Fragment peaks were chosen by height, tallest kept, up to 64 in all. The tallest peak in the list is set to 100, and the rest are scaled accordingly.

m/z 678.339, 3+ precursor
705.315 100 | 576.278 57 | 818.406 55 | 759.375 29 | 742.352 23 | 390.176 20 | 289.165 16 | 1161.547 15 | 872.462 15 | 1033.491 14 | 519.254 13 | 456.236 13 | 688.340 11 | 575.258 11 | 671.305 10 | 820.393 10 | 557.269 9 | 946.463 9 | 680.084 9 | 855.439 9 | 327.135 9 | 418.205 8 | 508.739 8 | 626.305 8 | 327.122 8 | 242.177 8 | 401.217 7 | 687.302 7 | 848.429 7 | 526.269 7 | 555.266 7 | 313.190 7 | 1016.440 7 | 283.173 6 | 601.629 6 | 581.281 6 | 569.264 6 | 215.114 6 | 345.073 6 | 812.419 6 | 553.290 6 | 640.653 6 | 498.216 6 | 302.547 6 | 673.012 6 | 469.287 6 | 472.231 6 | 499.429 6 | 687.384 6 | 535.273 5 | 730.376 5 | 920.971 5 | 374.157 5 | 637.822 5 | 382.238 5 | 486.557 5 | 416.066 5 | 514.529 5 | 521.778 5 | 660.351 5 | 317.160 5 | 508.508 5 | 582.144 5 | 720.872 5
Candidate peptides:
* ANQNFLALQSQLEGTENR (prob. 99%)
Mods: none
Formula: C85H137N27O31
Share of listed intensity explained: 64%
Bonds covered: 12 of 17
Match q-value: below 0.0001
Source protein: LemA hypothetical (lemA, Q57B67)
Location: 134-151
Species: Brucella abortus
Precursor neutral mass: 2031.995 Da
Assigned peaks:
705.315 100 "y6" | 576.278 57 "y5" | 818.406 55 "y7" | 759.375 29 "b7" | 742.352 23 "b7-NH3" | 390.176 20 "int. QNF" | 289.165 16 "y2" | 1161.547 15 "y10" | 872.462 15 "b8" | 1033.491 14 "y9" | 519.254 13 "y4" | 456.236 13 "unassigned" | 688.340 11 "b6" | 575.258 11 "b5" | 671.305 10 "b6-NH3" | 820.393 10 "unassigned" | 557.269 9 "unassigned" | 946.463 9 "y8" | 680.084 9 "unassigned" | 855.439 9 "b8-NH3" | 327.135 9 "unassigned" | 418.205 8 "y3" | 508.739 8 "y9-NH3++" | 626.305 8 "unassigned" | 327.122 8 "unassigned" | 242.177 8 "unassigned" | 401.217 7 "unassigned" | 687.302 7 "y6-H2O" | 848.429 7 "unassigned" | 526.269 7 "unassigned" | 555.266 7 "unassigned" | 313.190 7 "int. ALQ" | 1016.440 7 "unassigned" | 283.173 6 "unassigned" | 601.629 6 "unassigned" | 581.281 6 "y10++" | 569.264 6 "unassigned" | 215.114 6 "unassigned" | 345.073 6 "unassigned" | 812.419 6 "unassigned" | 553.290 6 "unassigned" | 640.653 6 "unassigned" | 498.216 6 "unassigned" | 302.547 6 "unassigned" | 673.012 6 "unassigned" | 469.287 6 "unassigned" | 472.231 6 "unassigned" | 499.429 6 "unassigned" | 687.384 6 "unassigned" | 535.273 5 "unassigned" | 730.376 5 "unassigned" | 920.971 5 "unassigned" | 374.157 5 "unassigned" | 637.822 5 "y11++" | 382.238 5 "unassigned" | 486.557 5 "unassigned" | 416.066 5 "unassigned" | 514.529 5 "unassigned" | 521.778 5 "unassigned" | 660.351 5 "a6" | 317.160 5 "unassigned" | 508.508 5 "unassigned" | 582.144 5 "unassigned" | 720.872 5 "y13-H2O++"

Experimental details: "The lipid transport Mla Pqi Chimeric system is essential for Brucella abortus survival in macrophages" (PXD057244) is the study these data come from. Sample from Brucella abortus. Sample conditions: material: cell lysate; extract: Strep-tag affinity pull-down of MpcA (MagStrep XT beads). The sample was digested using trypsin. Instrument for these spectra: timsTOF Pro.